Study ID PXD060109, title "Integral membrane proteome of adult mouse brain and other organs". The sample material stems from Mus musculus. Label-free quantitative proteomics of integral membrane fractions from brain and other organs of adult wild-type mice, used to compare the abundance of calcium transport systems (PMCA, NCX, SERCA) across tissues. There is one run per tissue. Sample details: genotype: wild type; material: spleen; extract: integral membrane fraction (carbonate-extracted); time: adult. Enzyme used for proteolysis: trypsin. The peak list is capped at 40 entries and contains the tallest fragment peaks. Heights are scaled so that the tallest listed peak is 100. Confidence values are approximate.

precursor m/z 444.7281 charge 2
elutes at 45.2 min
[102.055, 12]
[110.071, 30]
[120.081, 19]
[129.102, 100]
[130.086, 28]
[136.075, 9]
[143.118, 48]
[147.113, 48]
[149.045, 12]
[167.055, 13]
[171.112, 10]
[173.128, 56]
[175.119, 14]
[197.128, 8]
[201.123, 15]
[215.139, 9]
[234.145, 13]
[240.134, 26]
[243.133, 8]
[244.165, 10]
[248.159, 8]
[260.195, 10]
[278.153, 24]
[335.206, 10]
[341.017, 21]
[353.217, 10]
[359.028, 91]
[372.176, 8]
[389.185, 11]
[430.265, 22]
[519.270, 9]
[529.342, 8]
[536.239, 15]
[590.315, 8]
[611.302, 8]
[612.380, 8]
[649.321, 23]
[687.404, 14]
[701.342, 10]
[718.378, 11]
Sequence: [Gln->pyro-Glu]-QKLEEMK
Reliability: 0.99
Formula: C38H65N9O13S
Precursor mass error: -0.7 ppm
Protein: Antigen peptide transporter 1 (Tap1, P21958)
Residues: 368-374
Protein's organism: Mus musculus
Measured neutral mass: 887.442 Da
Ion assignments:
imm E: 102.055
y1-H2O: 129.102
y1-NH3: 130.086
y1: 147.113
b2: 240.134
y2: 278.153
b3-H2O: 335.206
b3: 353.217
internal LEE: 372.176
y3-H2O: 389.185
y4: 536.239
b5: 611.302
y5: 649.321